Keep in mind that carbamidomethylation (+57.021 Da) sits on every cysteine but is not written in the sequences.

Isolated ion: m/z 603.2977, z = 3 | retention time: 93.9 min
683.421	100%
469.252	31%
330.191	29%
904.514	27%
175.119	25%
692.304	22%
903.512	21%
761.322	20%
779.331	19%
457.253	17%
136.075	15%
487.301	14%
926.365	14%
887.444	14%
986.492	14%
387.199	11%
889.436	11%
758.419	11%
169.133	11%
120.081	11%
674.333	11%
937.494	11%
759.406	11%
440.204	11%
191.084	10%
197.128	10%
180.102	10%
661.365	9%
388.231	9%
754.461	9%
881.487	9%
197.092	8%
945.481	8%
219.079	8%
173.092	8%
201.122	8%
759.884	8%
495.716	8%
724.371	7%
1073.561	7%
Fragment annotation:
m/z 683.421: y7
m/z 175.119: y1
m/z 692.304: b5
m/z 761.322: b6-18
m/z 779.331: b6
m/z 136.075: immonium Y
m/z 487.301: y5
m/z 926.365: b7
m/z 169.133: PV-28 internal
m/z 197.128: PV internal
m/z 388.231: y4
m/z 754.461: y8
Top hit: RQEYDSM[+15.9949]QAPVVGGVR
Est. probability: 99%
Modifications: oxidation on M7
Calculated monoisotopic mass: 1806.8683 Da
Bond coverage: 8 of 15
Protein: Translation initiation factor IF-2 (infB, P9WKK1)

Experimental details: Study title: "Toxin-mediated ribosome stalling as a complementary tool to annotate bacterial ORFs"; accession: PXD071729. Organism of origin: Mycobacterium tuberculosis H37Rv. Digested with trypsin. The mass spectrometer was Orbitrap Eclipse.